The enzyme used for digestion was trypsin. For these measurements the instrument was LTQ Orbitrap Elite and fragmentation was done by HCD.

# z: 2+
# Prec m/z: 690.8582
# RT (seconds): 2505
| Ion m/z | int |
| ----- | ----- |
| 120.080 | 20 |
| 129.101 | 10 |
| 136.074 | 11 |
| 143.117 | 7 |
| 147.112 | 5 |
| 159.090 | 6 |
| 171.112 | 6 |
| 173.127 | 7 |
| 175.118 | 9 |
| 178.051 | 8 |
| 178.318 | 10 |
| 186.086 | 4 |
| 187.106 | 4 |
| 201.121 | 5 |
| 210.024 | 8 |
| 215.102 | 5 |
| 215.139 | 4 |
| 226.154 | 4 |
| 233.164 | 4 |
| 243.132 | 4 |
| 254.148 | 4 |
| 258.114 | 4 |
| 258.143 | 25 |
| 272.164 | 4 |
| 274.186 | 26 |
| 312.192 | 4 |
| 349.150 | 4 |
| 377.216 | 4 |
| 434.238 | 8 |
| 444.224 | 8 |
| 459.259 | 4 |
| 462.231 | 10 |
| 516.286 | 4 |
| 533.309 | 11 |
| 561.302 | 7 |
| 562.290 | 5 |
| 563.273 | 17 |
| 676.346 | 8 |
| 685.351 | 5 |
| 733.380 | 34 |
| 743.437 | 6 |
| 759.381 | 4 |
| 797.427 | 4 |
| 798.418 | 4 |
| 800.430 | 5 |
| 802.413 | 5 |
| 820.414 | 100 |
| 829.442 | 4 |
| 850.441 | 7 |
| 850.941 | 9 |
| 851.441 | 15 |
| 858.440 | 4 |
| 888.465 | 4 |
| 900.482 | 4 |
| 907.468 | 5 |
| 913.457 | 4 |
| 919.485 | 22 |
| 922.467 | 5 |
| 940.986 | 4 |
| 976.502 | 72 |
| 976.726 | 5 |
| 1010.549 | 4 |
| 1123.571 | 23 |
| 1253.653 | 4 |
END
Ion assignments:
- y1, 175.118
- y2, 274.186
- y5, 563.273
- y7, 733.380
- y8, 820.414
- y9, 919.485
- y10, 976.502
- y11, 1123.571
- y11++, 562.290
- b3, 258.143
- b5, 462.231
- b6, 561.302
- y8-H2O, 802.413
- b5-H2O, 444.224
- b9-H2O, 800.430
- a5, 434.238
- a6, 533.309
- GL-CO internal, 143.117
- GL internal, 171.112
- IS-CO internal, 173.127
- VS internal, 187.106
- IS internal, 201.121
- DV internal, 215.102
- Imm-F, 120.080
Candidate: SGLFGVSGISSDVR
Estimated confidence: 0.99
Other contenders: none close
Molecular formula: C59H97N17O21
Monoisotopic mass: 1379.7045 Da
Mass error: -1.9 ppm
Matched intensity: 67%
Bonds covered: 8 of 13
Neutral mass: 1379.702 Da